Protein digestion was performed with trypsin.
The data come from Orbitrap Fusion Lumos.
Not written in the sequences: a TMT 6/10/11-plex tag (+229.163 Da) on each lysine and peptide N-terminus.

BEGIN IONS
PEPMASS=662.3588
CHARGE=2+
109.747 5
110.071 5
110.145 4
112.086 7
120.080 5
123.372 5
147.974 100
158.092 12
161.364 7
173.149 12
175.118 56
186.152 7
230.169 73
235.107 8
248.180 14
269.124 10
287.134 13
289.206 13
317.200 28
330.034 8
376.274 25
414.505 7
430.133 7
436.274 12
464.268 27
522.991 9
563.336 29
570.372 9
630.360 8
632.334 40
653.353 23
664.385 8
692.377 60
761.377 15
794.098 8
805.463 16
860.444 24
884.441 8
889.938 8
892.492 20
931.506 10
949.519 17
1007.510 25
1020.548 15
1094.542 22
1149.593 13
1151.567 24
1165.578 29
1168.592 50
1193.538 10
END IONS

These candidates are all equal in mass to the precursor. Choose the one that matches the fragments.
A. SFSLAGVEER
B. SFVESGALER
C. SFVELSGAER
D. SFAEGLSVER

Candidate C.

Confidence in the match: 99%
Annotated peaks:
- 112.086: imm(R-NH3)
- 120.080: imm(F)
- 158.092: y1-NH3
- 175.118: y1
- 230.169: intact tag
- 287.134: y2-NH3
- 289.206: a1
- 317.200: b1
- 436.274: a2
- 464.268: b2
- 563.336: b3
- 632.334: y6
- 653.353: parent-H2O++
- 664.385: a4
- 692.377: b4
- 761.377: y7
- 805.463: b5
- 860.444: y8
- 892.492: b6
- 931.506: b7-H2O
- 949.519: b7
- 1007.510: y9
- 1020.548: b8
- 1149.593: b9